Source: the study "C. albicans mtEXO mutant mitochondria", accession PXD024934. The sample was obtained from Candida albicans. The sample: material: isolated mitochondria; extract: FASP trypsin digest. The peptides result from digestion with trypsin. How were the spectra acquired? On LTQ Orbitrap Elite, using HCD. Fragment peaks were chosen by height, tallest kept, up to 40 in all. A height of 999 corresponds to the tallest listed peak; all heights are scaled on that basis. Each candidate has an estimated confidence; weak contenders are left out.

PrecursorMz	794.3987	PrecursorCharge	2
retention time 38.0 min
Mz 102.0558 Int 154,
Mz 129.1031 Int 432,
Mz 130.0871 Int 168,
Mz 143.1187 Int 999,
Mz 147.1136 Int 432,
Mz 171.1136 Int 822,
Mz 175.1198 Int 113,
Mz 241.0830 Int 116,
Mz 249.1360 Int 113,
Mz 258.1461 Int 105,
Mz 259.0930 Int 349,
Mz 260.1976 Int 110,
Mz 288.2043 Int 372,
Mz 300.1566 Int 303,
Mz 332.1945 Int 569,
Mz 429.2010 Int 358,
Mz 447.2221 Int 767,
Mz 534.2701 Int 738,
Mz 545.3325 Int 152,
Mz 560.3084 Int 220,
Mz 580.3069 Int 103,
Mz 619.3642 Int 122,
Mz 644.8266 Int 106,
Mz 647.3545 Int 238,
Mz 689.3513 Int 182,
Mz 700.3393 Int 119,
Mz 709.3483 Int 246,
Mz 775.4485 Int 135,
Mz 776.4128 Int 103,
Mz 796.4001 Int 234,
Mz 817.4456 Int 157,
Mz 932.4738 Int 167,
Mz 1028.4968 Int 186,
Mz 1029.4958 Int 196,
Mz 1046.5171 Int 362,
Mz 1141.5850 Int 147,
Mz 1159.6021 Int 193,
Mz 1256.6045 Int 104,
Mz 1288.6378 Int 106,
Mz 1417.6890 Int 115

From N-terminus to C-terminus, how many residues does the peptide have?
Residue count: 14.

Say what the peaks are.
147.1136 y1 +K
332.1945 y3 +GQ
447.2221 y4 +N(+0.98)
560.3084 y5 +I
689.3513 y6 +E
817.4456 y7 +K
932.4738 y8 +D
1046.5171 y9 +N
1159.6021 y10 +L
580.3069 y10++
1288.6378 y11 +E
644.8266 y11++
1417.6890 y12 +E
709.3483 y12++
171.1136 b2 +AV
300.1566 b3 +E
429.2010 b4 +E
1028.4968 b9
1141.5850 b10 +I
1256.6045 b11 +N(+0.98)
129.1031 y1-H2O
130.0871 y1-NH3
258.1461 y2-NH3
1029.4958 y9-NH3
700.3393 y12-H2O++
143.1187 a2
241.0830 internal EE-H2O
259.0930 internal EE
102.0558 E immonium

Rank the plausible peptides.
AVEELNDKEIN(+0.98)GQK
Reliability: 99%

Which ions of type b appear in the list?
b2, b3, b4, b9, b10 and b11.

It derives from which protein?
Polyadenylate-binding protein, cytoplasmic and nuclear (PAB1, Q5AI15), residues 289 to 302.